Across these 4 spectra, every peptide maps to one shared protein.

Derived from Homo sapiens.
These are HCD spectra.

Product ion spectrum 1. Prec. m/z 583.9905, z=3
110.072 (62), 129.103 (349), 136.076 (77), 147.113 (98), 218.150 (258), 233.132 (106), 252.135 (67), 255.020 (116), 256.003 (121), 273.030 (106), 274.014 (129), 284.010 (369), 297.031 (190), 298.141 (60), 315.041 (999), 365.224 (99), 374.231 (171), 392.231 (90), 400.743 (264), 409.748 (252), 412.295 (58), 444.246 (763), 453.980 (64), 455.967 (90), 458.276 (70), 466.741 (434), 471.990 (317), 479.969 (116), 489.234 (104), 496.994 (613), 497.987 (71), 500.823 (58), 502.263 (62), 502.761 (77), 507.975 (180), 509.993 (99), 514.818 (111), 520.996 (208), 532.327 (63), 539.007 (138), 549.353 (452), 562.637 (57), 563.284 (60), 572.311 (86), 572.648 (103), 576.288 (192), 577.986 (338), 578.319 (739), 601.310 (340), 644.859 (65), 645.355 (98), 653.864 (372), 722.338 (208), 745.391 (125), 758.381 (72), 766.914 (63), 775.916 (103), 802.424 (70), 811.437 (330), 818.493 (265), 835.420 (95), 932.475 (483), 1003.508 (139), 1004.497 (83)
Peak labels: imm. H at 110.072 | y1-H2O at 129.103 | imm. Y at 136.076 | y1 at 147.113 | y2 at 218.150 | int. PEA at 298.141 | b7-H2O²⁺ at 365.224 | b7²⁺ at 374.231 | b8-H2O²⁺ at 400.743 | b8²⁺ at 409.748 | b4 at 412.295 | y4 at 444.246 | b9²⁺ at 458.276 | y8²⁺ at 466.741 | int. PLYD at 489.234 | y9²⁺ at 502.263 | y9²⁺ isotope at 502.761 | b10²⁺ at 514.818 | b5-NH3 at 532.327 | b5 at 549.353 | precursor-H2O³⁺ at 577.986 | precursor-NH3³⁺ at 578.319 | y11²⁺ at 601.310 | b12-H2O²⁺ at 644.859 | b12-NH3²⁺ at 645.355 | b12²⁺ at 653.864 | y6 at 722.338 | b14²⁺ at 766.914 | y14²⁺ at 775.916 | b15²⁺ at 802.424 | y15²⁺ at 811.437 | b8 at 818.493 | y7 at 835.420 | y8 at 932.475 | y9 at 1003.508
Best match: KAVLHPTAPLYDPEAK
Conf.: 99%

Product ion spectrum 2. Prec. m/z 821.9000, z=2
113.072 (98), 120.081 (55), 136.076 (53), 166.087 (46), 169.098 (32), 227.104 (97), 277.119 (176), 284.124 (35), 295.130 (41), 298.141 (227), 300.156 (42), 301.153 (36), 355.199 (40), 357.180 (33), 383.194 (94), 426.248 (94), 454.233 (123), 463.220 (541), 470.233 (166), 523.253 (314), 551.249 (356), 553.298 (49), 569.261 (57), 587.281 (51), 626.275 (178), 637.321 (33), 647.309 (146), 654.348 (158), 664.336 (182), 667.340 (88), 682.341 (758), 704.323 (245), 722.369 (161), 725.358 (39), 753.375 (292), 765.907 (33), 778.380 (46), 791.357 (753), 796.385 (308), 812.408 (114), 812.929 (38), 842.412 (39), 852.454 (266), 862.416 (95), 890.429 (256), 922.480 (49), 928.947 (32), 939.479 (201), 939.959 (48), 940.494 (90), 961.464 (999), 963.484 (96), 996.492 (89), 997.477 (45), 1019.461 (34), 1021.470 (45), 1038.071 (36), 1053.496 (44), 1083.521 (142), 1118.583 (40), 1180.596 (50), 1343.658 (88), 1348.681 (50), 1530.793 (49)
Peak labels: imm. F at 120.081 | y1 at 166.087 | int. PA at 169.098 | int. PE at 227.104 | y2-H2O at 277.119 | int. PEG at 284.124 | y2 at 295.130 | int. PAE at 298.141 | b3 at 300.156 | int. EGVA at 357.180 | int. PEGV at 383.194 | int. PEGVA at 454.233 | y4 at 463.220 | int. PEGVAV at 553.298 | y6 at 647.309 | a7 at 654.348 | b7-H2O at 664.336 | b7 at 682.341 | y7 at 704.323 | b8 at 753.375 | y8 at 791.357 | b9 at 852.454 | y9 at 890.429 | b10 at 939.479 | y10 at 961.464 | b11 at 996.492 | b13 at 1180.596 | y14 at 1343.658 | b15 at 1348.681
Best match: ADLPEGVAVSGPSPAEF
Conf.: 99%

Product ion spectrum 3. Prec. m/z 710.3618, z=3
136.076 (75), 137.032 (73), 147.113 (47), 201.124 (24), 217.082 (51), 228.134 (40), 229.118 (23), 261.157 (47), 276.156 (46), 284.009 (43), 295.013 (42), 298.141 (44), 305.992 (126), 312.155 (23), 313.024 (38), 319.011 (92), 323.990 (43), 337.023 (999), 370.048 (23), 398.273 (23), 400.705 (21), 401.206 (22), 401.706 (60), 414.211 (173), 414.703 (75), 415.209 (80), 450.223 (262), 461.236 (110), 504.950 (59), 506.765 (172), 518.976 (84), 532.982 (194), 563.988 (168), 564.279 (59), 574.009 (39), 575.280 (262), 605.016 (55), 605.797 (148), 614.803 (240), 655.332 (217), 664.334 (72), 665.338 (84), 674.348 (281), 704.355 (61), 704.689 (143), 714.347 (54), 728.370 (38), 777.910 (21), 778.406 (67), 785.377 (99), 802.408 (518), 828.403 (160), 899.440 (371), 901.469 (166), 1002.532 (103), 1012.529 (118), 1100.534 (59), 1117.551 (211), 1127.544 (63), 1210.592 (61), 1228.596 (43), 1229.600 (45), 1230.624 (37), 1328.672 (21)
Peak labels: imm. Y at 136.076 | y1 at 147.113 | int. TV at 201.124 | int. DT at 217.082 | int. VQ at 228.134 | int. ID at 229.118 | y2 at 276.156 | int. AIDT at 401.206 | y7²⁺ at 401.706 | b3 at 414.211 | b7²⁺ at 414.703 | b7²⁺ isotope at 415.209 | b8²⁺ at 450.223 | y4 at 461.236 | b9²⁺ at 506.765 | b10²⁺ at 564.279 | y5 at 575.280 | b11-H2O²⁺ at 605.797 | b11²⁺ at 614.803 | b12-H2O²⁺ at 655.332 | b12²⁺ at 664.334 | b6 at 665.338 | y6 at 674.348 | precursor-H2O³⁺ at 704.355 | precursor-NH3³⁺ at 704.689 | b13²⁺ at 728.370 | y7-NH3 at 785.377 | y7 at 802.408 | b7 at 828.403 | b8 at 899.440 | y8 at 901.469 | y9 at 1002.532 | b9 at 1012.529 | y10-NH3 at 1100.534 | y10 at 1117.551 | b10 at 1127.544 | b11-H2O at 1210.592 | b11 at 1228.596 | b11 isotope at 1229.600
Best match: REQPPGYAIDTVQVNGQEK
Conf.: 99%

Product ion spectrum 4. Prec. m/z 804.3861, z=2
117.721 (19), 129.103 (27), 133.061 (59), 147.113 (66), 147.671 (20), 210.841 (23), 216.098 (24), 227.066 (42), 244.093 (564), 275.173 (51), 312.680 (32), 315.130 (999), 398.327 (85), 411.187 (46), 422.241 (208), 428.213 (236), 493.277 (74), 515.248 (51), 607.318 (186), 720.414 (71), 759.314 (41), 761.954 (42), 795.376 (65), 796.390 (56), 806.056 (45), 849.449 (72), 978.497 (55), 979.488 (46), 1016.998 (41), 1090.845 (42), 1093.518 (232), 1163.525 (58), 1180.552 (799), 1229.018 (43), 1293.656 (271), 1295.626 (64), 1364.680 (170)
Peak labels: y1-H2O at 129.103 | y1 at 147.113 | a2 at 216.098 | b2-NH3 at 227.066 | b2 at 244.093 | y2 at 275.173 | b3 at 315.130 | b4-NH3 at 411.187 | y3 at 422.241 | b4 at 428.213 | y4 at 493.277 | b5 at 515.248 | y5 at 607.318 | y6 at 720.414 | b7 at 759.314 | precursor-H2O²⁺ at 795.376 | y7 at 849.449 | y8 at 978.497 | y9 at 1093.518 | y10-NH3 at 1163.525 | y10 at 1180.552 | y11 at 1293.656 | y12 at 1364.680
Best match: DQALSDEELNAFQK
Conf.: 99%

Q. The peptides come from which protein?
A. Mitochondrial Rho GTPase 2 (RHOT2, Q8IXI1).

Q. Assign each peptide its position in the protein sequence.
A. KAVLHPTAPLYDPEAK (164-179), DQALSDEELNAFQK (201-214), REQPPGYAIDTVQVNGQEK (447-465), ADLPEGVAVSGPSPAEF (526-542).

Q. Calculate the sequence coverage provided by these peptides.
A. The sequence coverage is 66 of 618 residues, equal to 11%.